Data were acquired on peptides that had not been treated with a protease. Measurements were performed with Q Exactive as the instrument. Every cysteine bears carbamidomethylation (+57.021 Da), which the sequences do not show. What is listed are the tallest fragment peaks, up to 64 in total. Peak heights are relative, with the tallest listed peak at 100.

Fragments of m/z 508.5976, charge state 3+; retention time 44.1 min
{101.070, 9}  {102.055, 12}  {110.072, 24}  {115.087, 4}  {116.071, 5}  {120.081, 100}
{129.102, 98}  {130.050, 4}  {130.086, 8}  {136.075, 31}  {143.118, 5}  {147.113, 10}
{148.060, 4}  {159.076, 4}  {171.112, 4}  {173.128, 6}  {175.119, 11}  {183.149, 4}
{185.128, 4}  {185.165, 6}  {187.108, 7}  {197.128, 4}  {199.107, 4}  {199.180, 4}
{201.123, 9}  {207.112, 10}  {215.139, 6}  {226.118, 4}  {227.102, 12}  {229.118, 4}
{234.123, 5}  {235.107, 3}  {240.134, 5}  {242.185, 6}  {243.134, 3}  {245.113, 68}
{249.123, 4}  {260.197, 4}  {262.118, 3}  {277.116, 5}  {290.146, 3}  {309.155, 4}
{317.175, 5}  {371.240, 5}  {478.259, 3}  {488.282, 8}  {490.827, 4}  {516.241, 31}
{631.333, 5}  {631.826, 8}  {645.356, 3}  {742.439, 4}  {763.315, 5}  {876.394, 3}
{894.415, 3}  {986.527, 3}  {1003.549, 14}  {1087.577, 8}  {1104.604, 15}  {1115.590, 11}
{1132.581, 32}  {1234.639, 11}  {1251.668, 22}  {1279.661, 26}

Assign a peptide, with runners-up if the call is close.
KLTGKDVNFEFPE
Posterior probability: 0.99

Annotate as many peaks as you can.
120.081 → imm(F)
245.113 → y2
1132.581 → b10
1279.661 → b11
1251.668 → a11
1104.604 → a10
1003.549 → b9
102.055 → imm(E)
227.102 → y2-H2O
1115.590 → b10-NH3
631.826 → b11-NH3++
242.185 → b2
631.333 → b11-H2O++
130.050 → y1-H2O
742.439 → b7
148.060 → y1
986.527 → b9-NH3

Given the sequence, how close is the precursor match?
The error is +2.8 ppm relative to the theoretical m/z of 508.5962.